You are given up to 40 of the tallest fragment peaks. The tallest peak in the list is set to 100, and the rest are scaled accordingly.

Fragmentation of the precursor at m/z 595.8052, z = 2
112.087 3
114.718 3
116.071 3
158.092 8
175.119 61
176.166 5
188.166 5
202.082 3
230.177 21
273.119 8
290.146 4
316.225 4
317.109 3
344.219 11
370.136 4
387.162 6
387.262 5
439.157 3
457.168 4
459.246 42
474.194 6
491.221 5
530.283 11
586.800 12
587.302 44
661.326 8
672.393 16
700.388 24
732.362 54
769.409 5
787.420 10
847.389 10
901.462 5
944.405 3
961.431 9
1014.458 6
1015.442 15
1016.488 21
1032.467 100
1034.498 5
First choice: [+229.1629]-NDAGISNDR
Assignment confidence: 99%
Modified residues: a TMT 6/10/11-plex tag on the N-terminus | Elemental formula: C44[13C]4H80N15[15N]O19 | Calculated mass: 1189.5890 Da | Precursor error: +5.7 ppm | Intensity explained: 66% | Bond coverage: 8 of 8 | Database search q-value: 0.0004 | From protein: Transaldolase B (talB, P0A871) | Protein positions: 120-128 | Peptide ends: one end was not made by the enzyme | Residues whose order the peaks leave open: none
Assignments: y1 at 175.119 | y2 at 290.146 | y4 at 491.221 | y6 at 661.326 | y7 at 732.362 | y8 at 847.389 | b1 at 344.219 | b2 at 459.246 | b3 at 530.283 | b4 at 587.302 | b5 at 700.388 | b6 at 787.420 | b7 at 901.462 | b8 at 1016.488 | y1-NH3 at 158.092 | y2-NH3 at 273.119 | y3-NH3 at 387.162 | y4-NH3 at 474.194 | b6-H2O at 769.409 | a5 at 672.393 | parent-H2O(2+) at 586.800 | int(SN) at 202.082 | int(SND) at 317.109 | imm(R-NH3) at 112.087

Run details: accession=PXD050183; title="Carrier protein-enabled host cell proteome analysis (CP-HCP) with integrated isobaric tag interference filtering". The sample under study is from Escherichia coli. The sample: strain: DH5-alpha; material: cell lysate digest; medium: LB broth. Proteins were proteolysed with trypsin. Instrument = Orbitrap Fusion; fragmentation = HCD.